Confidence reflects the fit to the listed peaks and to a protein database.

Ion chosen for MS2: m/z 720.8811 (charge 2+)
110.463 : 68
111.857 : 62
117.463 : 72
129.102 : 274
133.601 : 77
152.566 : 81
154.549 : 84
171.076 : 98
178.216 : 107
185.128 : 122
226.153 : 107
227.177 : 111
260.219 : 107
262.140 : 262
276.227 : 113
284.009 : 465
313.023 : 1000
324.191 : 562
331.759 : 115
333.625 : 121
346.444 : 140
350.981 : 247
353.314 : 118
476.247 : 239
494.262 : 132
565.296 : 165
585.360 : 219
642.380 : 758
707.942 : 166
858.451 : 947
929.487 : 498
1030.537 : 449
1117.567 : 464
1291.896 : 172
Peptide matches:
#1 (-17.03)-QVLSTASEGPLIDK (very high)
Modifications: cyclisation to pyroglutamate on the N-terminus | Elemental formula: C63H105N15O23 | Precursor error: -2.2 ppm | Matched intensity: 56% | Backbone bonds with an ion: 7 of 13 | Protein match: Protein angel homolog 1 (ANGEL1, Q9UNK9) | Species: Homo sapiens | Precursor neutral mass: 1439.748 Da | Order not shown by the fragments: Q1-L3, S7-E8, P10-I12, D13-K14
Assignments: y2 262.140, y5 585.360, y6 642.380, y8 858.451, y9 929.487, y10 1030.537, y11 1117.567, b3 324.191, y1-H2O 129.102, b5-H2O 494.262, b6-H2O 565.296, internal LI 227.177

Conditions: Species: Homo sapiens. Fragmentation mode: HCD.